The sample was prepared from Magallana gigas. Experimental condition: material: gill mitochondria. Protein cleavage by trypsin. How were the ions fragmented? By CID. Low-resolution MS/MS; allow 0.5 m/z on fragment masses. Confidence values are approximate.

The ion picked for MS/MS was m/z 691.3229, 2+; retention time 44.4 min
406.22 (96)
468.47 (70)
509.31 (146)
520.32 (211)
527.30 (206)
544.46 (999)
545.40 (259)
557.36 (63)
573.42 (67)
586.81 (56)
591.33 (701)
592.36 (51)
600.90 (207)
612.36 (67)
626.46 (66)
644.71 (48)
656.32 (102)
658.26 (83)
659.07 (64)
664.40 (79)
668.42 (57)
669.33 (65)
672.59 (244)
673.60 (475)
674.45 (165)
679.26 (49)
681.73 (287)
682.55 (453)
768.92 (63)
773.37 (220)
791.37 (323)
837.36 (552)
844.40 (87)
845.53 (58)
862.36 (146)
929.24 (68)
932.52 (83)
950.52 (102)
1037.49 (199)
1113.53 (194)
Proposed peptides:
- ASGESLFVANHSY (confidence 99%)
Mods: none | Chemical formula: C61H88N16O21 | Mass error: +0.2 ppm | Explained intensity: 54% | Cleavages seen: 9 of 12 | Precursor neutral mass: 1380.631 Da | Order not shown by the fragments: A1-S2, G3-E4, F7-V8
Peaks accounted for: y3 at 406.22, y4 at 520.32, y5 at 591.33, y7 at 837.36, y8 at 950.52, y9 at 1037.49, y11²⁺ at 612.36, b8 at 791.37, b9 at 862.36, b11 at 1113.53, b11²⁺ at 557.36, b12²⁺ at 600.90, y8-H2O at 932.52, b6-H2O at 527.30, b8-H2O at 773.37, b9-H2O at 844.40, a7 at 664.40, parent-H2O²⁺ at 682.55, y5 13C at 592.36, b9-H2O 13C at 845.53